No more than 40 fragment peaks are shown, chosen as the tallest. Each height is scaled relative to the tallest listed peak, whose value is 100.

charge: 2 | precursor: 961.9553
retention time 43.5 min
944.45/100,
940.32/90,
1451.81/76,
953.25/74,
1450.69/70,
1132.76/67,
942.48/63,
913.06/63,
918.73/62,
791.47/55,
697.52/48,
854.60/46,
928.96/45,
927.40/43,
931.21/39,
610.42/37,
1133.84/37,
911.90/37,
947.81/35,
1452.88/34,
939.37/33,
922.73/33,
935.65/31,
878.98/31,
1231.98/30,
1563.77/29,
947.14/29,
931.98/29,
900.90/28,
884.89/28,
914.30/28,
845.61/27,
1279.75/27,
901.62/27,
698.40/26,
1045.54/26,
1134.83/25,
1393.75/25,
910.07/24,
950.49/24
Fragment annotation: 610.42 y6, 697.52 y7 or y15(2+), 791.47 b9, 845.61 y19-H2O(2+), 854.60 y19(2+), 901.62 y9, 918.73 y20(2+), 953.25 precursor-H2O(2+), 1045.54 y11, 1132.76 y12, 1133.84 y12 13C, 1279.75 y13, 1393.75 y15, 1450.69 y16, 1451.81 y16 13C, 1563.77 y17
Matches:
* SKGSIGGGFSSGGFSGGSFSR [0.50]
* SKGSLGGGFSSGGFSGGSFSR [0.50]

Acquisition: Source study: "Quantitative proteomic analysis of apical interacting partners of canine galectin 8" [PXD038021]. The analysed material came from Canis lupus familiaris. Conditions of this sample: treatment: GST-galectin 8 pull-down; extract: apical biotinylation and two-step affinity purification. Proteins were cut into peptides with trypsin. Spectra from LTQ Orbitrap Elite, fragmentation method CID. Expect fragment mass errors of up to 0.5 m/z.